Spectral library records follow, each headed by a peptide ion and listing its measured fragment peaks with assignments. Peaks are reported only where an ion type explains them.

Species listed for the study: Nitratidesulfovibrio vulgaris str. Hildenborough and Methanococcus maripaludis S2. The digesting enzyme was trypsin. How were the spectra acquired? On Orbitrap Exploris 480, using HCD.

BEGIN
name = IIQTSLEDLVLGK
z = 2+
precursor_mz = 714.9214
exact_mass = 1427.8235
m/z,Abund,label
101.07,29,Imm-Q
129.10,11,y1-H2O
147.11,6,y1
186.12,5,y2-H2O
199.18,100,a2
201.12,4,SL internal
202.12,4,QT-CO internal
204.13,32,y2
212.10,7,QT-H2O internal
227.18,37,b2
230.11,13,QT internal
242.15,14,IQ internal
317.22,40,y3
328.19,4,DLV internal
355.23,23,b3
358.16,6,LED internal
416.29,18,y4
456.28,5,b4
525.31,7,b5-H2O
529.37,16,y5
592.83,67,y11-H2O++
601.84,5,y11++
644.40,24,y6
649.38,6,y12-H2O++
773.44,45,y7
886.53,28,y8
900.47,5,b8
973.56,52,y9
1056.60,5,y10-H2O
1074.61,81,y10
1184.66,14,y11-H2O
1185.64,35,y11-NH3
1202.66,51,y11
END
P(correct): 99%

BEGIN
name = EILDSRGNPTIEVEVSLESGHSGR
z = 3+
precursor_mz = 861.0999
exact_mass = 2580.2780
m/z,Abund,label
102.06,7,a1
175.12,5,y1
183.11,5,SL-H2O internal
201.12,10,SL internal
215.14,27,a2
229.12,13,LD internal
232.14,5,y2
243.14,22,b2
319.17,11,y3
358.16,9,EVE internal
421.71,6,y8++
441.24,13,PTIE internal
456.23,9,y4
465.23,13,y9++
471.25,5,b4
513.26,20,y5
514.76,11,y10++
533.27,30,b10-H2O++
542.28,20,b10++
579.28,7,y11++
589.81,23,b11-H2O++
598.82,9,b11++
600.29,44,y6
628.82,7,y12++
654.34,12,b12-H2O++
663.34,48,b12++
669.35,5,PTIEVE internal
693.34,5,y13++
704.36,8,b13-NH3++
711.32,6,y7-H2O
712.88,13,b13++
729.33,59,y7
768.40,5,b14-H2O++
777.40,12,b14++
842.42,39,y8
867.44,15,b8-H2O
885.45,37,b8
911.44,5,y9-H2O
929.45,100,y9
1028.52,52,y10
1065.54,14,b10-H2O
1083.55,31,b10
1113.55,5,y21++
1139.55,6,y11-H2O
1157.56,50,y11
1161.58,5,y22-NH3++
1168.63,5,a11
1170.08,11,y22++
1196.63,27,b11
1256.63,19,y12
1325.67,26,b12
1385.68,17,y13
1424.75,8,b13
1553.79,9,b14
END
P(correct): 90%